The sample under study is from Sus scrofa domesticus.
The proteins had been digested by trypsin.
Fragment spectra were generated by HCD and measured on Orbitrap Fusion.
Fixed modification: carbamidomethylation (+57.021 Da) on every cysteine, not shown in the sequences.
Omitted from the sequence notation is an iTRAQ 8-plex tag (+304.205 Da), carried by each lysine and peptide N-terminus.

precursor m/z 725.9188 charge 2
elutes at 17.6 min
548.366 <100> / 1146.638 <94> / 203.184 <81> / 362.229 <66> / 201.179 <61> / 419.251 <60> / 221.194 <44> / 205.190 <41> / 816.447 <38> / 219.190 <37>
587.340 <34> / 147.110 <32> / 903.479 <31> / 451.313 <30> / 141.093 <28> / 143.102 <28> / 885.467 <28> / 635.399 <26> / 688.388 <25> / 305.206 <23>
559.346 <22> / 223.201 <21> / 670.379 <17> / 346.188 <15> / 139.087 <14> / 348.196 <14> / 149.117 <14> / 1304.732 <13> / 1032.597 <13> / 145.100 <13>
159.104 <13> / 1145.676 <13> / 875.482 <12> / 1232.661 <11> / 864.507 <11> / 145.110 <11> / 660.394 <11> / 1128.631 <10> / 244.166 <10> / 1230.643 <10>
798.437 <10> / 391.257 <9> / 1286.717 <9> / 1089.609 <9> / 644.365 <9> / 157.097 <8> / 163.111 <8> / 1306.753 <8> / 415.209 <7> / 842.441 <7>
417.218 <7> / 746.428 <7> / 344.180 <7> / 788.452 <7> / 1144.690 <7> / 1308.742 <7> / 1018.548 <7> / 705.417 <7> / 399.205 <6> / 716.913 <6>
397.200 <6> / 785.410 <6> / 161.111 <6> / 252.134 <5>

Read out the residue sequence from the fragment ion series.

The precursor ion at m/z 725.9188 carries charge 2+, so its neutral mass is 1449.823 Da.

y ions: C-terminus first, starting mass water plus a proton (19.018):
y1 451.313: +432.295 = K(+304.21)
y2 548.366: +97.053 = P
y3 635.399: +87.033 = S
y5 864.507: +229.108 = a gap that fits Q + T (order open)
y7 1032.597: +168.090 = a gap that fits A + P (order open)
y8 1089.609: +57.012 = G
From the last y ion up to MH+: 361.22 = G with the terminal +304.21

The b series goes from the N-terminus, and its starting value is a proton (1.007):
b1 362.229: +361.222 = G with the terminal +304.21
b2 419.251: +57.022 = G
b4 587.340: +168.089 = a gap that fits A + P (order open)
b5 688.388: +101.048 = T
b6 816.447: +128.059 = Q
b7 903.479: +87.032 = S
MH+ minus water minus the last b ion: 529.34 = a gap that fits K(+304.21) + P (order open)

Result: GG{168.089}TQSPK, incomplete where a mass is shown.

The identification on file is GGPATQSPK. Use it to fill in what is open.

PA weighs 168.090, for the gap of 168.089.
Its calculated mass is 1449.840 Da, and the precursor gives 1449.823.

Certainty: secure
Marked peaks: 548.366 y2, 362.229 b1, 419.251 b2, 816.447 b6, 587.340 b4, 903.479 b7, 451.313 y1, 885.467 b7-H2O, 635.399 y3, 688.388 b5, 559.346 a4, 670.379 b5-H2O, 1032.597 y7, 875.482 a7, 864.507 y5, 660.394 a5, 798.437 b6-H2O, 391.257 a2, 1089.609 y8, 746.428 y4-NH3, 788.452 a6, 716.913 prec-H2O^2+